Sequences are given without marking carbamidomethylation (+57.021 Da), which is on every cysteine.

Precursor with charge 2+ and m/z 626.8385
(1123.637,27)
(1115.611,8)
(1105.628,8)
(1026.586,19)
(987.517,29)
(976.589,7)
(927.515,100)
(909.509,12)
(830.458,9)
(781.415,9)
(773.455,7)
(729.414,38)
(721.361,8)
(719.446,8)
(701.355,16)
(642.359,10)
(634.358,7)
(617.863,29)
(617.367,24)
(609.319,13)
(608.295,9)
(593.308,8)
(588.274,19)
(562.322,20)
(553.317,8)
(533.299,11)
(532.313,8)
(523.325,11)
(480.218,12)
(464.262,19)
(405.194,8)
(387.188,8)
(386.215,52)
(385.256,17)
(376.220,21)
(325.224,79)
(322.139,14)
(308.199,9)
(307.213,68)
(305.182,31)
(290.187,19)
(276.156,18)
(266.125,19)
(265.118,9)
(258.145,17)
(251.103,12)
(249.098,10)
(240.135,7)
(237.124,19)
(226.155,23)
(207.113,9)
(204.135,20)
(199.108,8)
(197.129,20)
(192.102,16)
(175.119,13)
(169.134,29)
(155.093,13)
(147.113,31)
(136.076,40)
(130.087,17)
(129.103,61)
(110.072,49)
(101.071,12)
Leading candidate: HQDVLQASQVK - 0.99
Modifications: none | Precursor mass error: +4.2 ppm | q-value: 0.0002 | Source protein: Methionyl-tRNA formyltransferase (fmt, D8DZM1) | Position in protein: 45-55 | Protein's organism: Segatella baroniae | Precursor neutral mass: 1251.662 Da | Residues whose order the peaks leave open: D3-V4, A7-V10
Peak identities: imm(Q) at 101.071, imm(H) at 110.072, y1-H2O at 129.103, y1-NH3 at 130.087, y1 at 147.113, b2-NH3 at 249.098, y5-NH3^2+ at 258.145, b2 at 266.125, b4 at 480.218, y5 at 532.313, b5 at 593.308, y6-H2O at 642.359, b6 at 721.361, y7 at 773.455, y10 at 1115.611

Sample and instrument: Taxon: Segatella baroniae B14. Conditions of this sample: strain: B14; material: cells; medium: M2-B. Proteins were proteolysed with trypsin. Instrument: Q Exactive HF, HCD.